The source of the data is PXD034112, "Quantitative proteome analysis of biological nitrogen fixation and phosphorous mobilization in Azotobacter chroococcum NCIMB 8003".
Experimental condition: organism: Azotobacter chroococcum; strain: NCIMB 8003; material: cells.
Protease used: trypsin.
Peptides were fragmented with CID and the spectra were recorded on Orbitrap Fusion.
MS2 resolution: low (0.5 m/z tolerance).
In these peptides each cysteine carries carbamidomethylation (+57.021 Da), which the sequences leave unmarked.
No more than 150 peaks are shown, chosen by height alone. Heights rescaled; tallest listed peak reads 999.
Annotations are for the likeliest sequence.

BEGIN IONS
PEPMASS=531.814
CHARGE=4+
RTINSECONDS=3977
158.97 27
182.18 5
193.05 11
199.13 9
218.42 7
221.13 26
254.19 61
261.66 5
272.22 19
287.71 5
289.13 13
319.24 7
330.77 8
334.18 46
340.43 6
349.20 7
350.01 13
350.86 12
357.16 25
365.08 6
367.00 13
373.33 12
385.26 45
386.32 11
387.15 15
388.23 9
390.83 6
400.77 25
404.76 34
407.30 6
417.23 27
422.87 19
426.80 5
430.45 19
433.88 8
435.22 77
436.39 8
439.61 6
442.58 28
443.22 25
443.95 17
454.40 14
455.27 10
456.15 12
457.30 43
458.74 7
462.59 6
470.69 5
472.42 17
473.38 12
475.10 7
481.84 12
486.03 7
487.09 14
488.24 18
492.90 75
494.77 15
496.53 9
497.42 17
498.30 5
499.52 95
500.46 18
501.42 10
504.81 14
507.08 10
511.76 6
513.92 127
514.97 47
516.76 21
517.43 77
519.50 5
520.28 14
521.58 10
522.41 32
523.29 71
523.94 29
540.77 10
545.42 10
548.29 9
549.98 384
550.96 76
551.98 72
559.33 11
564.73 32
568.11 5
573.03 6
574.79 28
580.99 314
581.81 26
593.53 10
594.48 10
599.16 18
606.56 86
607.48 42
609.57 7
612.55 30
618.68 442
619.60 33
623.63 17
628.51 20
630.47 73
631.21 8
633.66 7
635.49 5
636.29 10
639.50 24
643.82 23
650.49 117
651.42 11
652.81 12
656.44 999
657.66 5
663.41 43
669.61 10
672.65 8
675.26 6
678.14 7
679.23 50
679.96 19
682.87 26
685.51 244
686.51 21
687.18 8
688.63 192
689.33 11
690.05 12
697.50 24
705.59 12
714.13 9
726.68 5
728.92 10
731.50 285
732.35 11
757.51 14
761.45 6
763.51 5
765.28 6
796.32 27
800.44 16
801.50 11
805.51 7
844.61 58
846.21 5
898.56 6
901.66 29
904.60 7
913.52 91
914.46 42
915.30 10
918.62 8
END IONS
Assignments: 435.22 is y3 | 697.50 is y5 | 499.52 is y8^2 | 549.98 is y9^2 | 606.56 is y10^2 | 580.99 is y15^3 | 618.68 is y16^3 | 656.44 is y17^3 | 685.51 is y18^3 | 158.97 is b2 | 385.26 is b4 | 913.52 is b9 | 457.30 is b9^2 | 513.92 is b10^2 | 650.49 is b13^2 | 417.23 is y3-18 | 254.19 is b3-18 | 386.32 is b4+i | 436.39 is y3+i | 914.46 is b9+i
ID: ASLLSAEKLITGDKYVFIR
Probability correct: 99%
Modifications: none
Chemical formula: C98H162N24O28
Matched intensity: 55%
Cleavages seen: 10 of 18
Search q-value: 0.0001
Precursor neutral mass: 2123.227 Da